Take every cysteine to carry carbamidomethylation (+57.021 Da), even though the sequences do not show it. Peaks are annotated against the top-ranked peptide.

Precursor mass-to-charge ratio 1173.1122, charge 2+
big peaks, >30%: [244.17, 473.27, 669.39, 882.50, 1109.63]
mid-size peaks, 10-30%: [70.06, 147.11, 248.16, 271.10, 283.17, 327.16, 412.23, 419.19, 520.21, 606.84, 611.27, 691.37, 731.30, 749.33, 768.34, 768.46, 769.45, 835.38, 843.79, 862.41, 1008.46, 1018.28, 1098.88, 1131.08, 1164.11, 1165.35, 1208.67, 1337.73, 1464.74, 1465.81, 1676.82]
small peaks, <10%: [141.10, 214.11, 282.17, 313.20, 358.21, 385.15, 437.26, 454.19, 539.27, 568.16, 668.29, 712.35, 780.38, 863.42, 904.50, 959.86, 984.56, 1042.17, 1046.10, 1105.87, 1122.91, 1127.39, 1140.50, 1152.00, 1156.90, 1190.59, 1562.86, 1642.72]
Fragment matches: none
Top hit: not identified
Precursor neutral mass: 2344.210 Da

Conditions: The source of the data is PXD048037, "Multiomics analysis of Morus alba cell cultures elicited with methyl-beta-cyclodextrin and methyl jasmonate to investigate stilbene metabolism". Sample: Morus alba. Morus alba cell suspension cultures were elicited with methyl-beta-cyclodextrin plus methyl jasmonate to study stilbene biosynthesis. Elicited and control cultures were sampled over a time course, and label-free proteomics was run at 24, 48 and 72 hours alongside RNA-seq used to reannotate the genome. Sample conditions: material: suspension culture cells; extract: total protein, phenol extraction, tryptic digest. Digestion of the proteins employed trypsin. The mass spectrometer used was 6550 iFunnel Q-TOF LC/MS, with CID as the fragmentation method.